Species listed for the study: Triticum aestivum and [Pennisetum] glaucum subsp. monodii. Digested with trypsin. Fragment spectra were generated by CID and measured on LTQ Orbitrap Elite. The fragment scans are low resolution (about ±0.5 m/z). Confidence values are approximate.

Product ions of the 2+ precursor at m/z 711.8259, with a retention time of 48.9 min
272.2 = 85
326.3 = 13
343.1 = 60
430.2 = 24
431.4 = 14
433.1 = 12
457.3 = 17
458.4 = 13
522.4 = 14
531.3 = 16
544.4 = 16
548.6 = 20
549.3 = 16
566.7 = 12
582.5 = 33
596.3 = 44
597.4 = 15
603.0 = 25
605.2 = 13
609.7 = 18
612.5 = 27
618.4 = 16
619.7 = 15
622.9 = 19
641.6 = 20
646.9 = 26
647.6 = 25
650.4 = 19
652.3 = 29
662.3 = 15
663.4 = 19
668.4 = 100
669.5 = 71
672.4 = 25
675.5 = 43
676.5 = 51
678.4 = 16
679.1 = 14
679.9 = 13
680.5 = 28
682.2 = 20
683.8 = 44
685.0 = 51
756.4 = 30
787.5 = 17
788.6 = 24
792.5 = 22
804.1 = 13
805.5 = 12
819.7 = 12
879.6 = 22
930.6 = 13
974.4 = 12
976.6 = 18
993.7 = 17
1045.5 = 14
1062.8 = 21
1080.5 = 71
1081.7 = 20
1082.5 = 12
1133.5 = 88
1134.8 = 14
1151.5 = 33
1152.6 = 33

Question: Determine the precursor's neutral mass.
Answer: Neutral mass = 2 × (m/z − 1.00728) = 1421.637 Da.

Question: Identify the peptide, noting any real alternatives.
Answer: [+42.0106]-SAAAGGSSSSSTSAPR
Confidence: very strong

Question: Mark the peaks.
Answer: b14-18 = 1133.5 | y2 or b3 = 272.2 | y12 = 1080.5 | y3 or b4 = 343.1 | y13 or b14 = 1151.5 | y15^2+ = 647.6 | y4 = 430.2 | y8 = 792.5 | y9 = 879.6 | y12 isotope = 1081.7 | b6 = 457.3 | y5 = 531.3 | y6 = 618.4 | b7 = 544.4

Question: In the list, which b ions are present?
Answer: b6 and b7.

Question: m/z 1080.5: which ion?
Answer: For m/z 1080.5, the assignment is y12: the last 12 residues (GGSSSSSTSAPR), charge 1+.

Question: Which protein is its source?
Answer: Zerumbone synthase (CFC21_080369, A0A9R1I253, Triticum aestivum), residues 2 to 17.

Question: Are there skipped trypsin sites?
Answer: Count: 0.